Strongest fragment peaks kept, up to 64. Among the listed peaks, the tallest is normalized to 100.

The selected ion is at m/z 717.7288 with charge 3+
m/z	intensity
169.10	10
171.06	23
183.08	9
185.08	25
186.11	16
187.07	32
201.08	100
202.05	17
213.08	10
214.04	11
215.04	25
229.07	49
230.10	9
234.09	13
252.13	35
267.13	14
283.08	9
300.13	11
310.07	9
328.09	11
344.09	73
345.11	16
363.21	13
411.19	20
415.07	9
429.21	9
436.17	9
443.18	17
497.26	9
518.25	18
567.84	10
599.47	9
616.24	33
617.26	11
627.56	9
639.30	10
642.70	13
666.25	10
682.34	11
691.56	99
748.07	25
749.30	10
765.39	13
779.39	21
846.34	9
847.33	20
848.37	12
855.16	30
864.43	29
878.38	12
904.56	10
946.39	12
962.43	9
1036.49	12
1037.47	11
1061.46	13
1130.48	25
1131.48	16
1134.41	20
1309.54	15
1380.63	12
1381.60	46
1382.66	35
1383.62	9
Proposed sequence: DLDVITIPSK[Label:13C(6)15N(2)]DVVMVHEPK[Label:13C(6)15N(2)] 0.99
Mods: a heavy SILAC label on K10 and a heavy SILAC label on K19 | Intensity explained: 53% | Backbone bonds with an ion: 12 of 18 | Protein: Kinesin-like protein KIF2A (KIF2A, O00139) | Residues the ladder does not order: D1-L2, I5-T6, V13-V15, H16-E17, P18-K19
Explained peaks:
m/z 201.08: a2
m/z 229.07: b2
m/z 234.09: y2-H2O
m/z 252.13: y2
m/z 344.09: b3
m/z 363.21: y3-H2O
m/z 429.21: y11+++
m/z 443.18: b4
m/z 518.25: y4
m/z 599.47: y10++
m/z 639.30: b6-H2O
m/z 642.70: y11++
m/z 682.34: y12-H2O++
m/z 691.56: y12++
m/z 748.07: y13++
m/z 847.33: y7
m/z 848.37: y7 isotope
m/z 855.16: y15++
m/z 904.56: y16++
m/z 946.39: y8
m/z 1061.46: y9
m/z 1381.60: y12
m/z 1382.66: y12 isotope

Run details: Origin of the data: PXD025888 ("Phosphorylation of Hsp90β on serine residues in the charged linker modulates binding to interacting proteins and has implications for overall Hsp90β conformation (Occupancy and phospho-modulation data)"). Species of origin: Homo sapiens. The instrument used was Orbitrap Fusion. The fragment scans are low resolution (about ±0.5 m/z).